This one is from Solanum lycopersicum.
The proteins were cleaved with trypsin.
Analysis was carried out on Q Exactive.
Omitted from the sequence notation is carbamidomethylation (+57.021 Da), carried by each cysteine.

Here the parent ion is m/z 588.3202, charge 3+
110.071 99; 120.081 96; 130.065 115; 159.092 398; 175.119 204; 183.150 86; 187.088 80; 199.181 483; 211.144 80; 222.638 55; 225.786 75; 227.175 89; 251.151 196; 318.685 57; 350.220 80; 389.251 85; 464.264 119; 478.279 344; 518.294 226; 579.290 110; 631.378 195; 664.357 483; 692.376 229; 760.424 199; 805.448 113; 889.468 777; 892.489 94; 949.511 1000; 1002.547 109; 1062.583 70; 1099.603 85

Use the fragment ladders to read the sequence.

For precursor m/z 588.3202 and charge 3+: neutral mass 1761.939 Da.

y series read C-terminus first; origin at water plus a proton (19.018):
y1 175.119: +156.101 = R
y3 389.251: +214.132 = maybe L/I + T; order not shown
y4 518.294: +129.043 = E
y5 631.378: +113.084 = L/I
y6 760.424: +129.046 = E
y7 889.468: +129.044 = E
y8 1002.547: +113.079 = L/I
y9 1099.603: +97.056 = P
From the last y ion to the whole peptide (MH+): 663.34 = residues not identified by this step

b ladder as read from the N-terminus, with a proton (1.007) as the base:
b2 251.151: +250.144 = maybe H + L/I; order not shown
b3 350.220: +99.069 = V
b4 478.279: +128.059 = Q
b5 664.357: +186.078 = W

Combined: [gap 250.144]VQWPLEELE[gap 214.132]R. These steps give only the mass of each gap. Read L as L or I.

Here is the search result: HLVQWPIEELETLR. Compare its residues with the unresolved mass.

250.144 Da is HL, whose residues add up to 250.143.
214.132 Da is TL, whose residues add up to 214.132.
Peptide mass: 1761.941 Da (calculated).

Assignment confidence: firm, 99%
Explained peaks: 110.071: imm H, 159.092: imm W, 175.119: y1, 183.150: internal PI-CO, 211.144: internal PI, 251.151: b2, 350.220: b3, 389.251: y3, 478.279: b4, 518.294: y4, 631.378: y5, 664.357: b5, 760.424: y6, 889.468: y7, 1002.547: y8, 1099.603: y9